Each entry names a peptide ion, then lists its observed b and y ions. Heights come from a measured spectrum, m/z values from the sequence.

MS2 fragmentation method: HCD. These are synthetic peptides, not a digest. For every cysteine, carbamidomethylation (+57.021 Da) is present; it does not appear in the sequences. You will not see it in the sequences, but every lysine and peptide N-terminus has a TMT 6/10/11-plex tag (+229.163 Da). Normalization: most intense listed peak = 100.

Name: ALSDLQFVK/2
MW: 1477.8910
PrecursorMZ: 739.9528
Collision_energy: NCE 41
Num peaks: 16
301.207 62 b1
376.276 47 y1
414.291 27 b2
475.344 22 y2
501.323 12 b3
616.350 100 b4
622.413 20 y3
729.434 24 b5
750.471 8 y4
857.493 32 b6
863.555 9 y5
978.582 3 y6
1004.561 11 b7
1065.614 4 y7
1103.630 3 b8
1178.698 3 y8

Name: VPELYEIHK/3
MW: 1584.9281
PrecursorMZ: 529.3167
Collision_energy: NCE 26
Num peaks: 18
257.171 79 y2(2+)
313.713 36 y3(2+)
329.239 21 b1
376.276 65 y1
378.234 9 y4(2+)
459.766 8 y5(2+)
513.335 100 y2
516.308 6 y6(2+)
555.334 24 b3
605.837 8 b8(2+)
626.419 21 y3
629.356 14 y8(2+)
668.418 57 b4
755.461 12 y4
831.481 25 b5
918.525 4 y5
960.524 62 b6
1073.608 25 b7

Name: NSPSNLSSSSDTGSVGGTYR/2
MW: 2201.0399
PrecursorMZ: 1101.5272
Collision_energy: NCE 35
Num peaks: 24
175.119 22 y1
338.182 7 y2
344.213 52 b1
431.245 57 b2
496.251 5 y4
553.273 15 y5
615.330 8 b4
652.341 6 y6
729.373 31 b5
796.395 9 y8
842.457 27 b6
897.442 100 y9
929.489 14 b7
1012.469 10 y10
1099.501 7 y11
1103.553 8 b9
1186.533 11 y12
1273.566 19 y13
1305.612 35 b11
1360.598 38 y14
1473.682 16 y15
1587.724 7 y16
1771.809 25 y18
1858.841 11 y19

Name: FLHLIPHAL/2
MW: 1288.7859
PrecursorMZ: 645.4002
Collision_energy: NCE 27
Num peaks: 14
340.198 7 y3
370.736 5 b4(2+)
377.239 2 b1
427.279 8 b5(2+)
437.251 94 y4
475.805 3 b6(2+)
490.323 3 b2
544.334 35 b7(2+)
550.335 4 y5
579.853 34 b8(2+)
627.382 9 b3
740.466 27 b4
853.550 100 b5
950.602 1 b6

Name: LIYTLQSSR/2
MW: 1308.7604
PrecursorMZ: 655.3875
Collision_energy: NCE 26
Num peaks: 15
175.119 37 y1
343.254 85 b1
349.183 8 y3
456.338 63 b2
477.242 8 y4
590.326 7 y5
619.402 20 b3
691.373 18 y6
720.449 29 b4
833.533 28 b5
854.437 63 y7
961.592 45 b6
967.521 100 y8
1048.624 16 b7
1135.656 14 b8

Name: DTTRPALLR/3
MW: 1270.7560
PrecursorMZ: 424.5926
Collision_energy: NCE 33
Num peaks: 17
175.119 56 y1
285.192 24 y5(2+)
288.203 7 y2
345.197 37 b1
352.200 49 b4(2+)
363.243 3 y6(2+)
401.287 15 y3
413.767 6 y7(2+)
436.245 23 b6(2+)
446.245 23 b2
464.290 61 y8(2+)
472.324 22 y4
492.787 47 b7(2+)
547.292 17 b3
549.329 26 b8(2+)
569.377 100 y5
725.478 2 y6

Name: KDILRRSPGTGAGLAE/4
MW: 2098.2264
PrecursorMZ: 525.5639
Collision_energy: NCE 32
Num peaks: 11
148.060 53 y1
219.098 27 y2
351.731 3 b2(2+)
547.338 1 b11(3+)
571.018 3 b12(3+)
590.025 100 b13(3+)
627.719 96 b14(3+)
651.398 46 b15(3+)
702.455 5 b2
884.533 5 b13(2+)
941.075 1 b14(2+)

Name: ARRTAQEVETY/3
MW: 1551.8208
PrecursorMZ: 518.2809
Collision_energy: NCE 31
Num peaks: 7
182.081 52 y1
283.129 25 y2
457.280 4 b6(2+)
521.801 41 b7(2+)
571.336 19 b8(2+)
635.857 100 b9(2+)
686.381 22 b10(2+)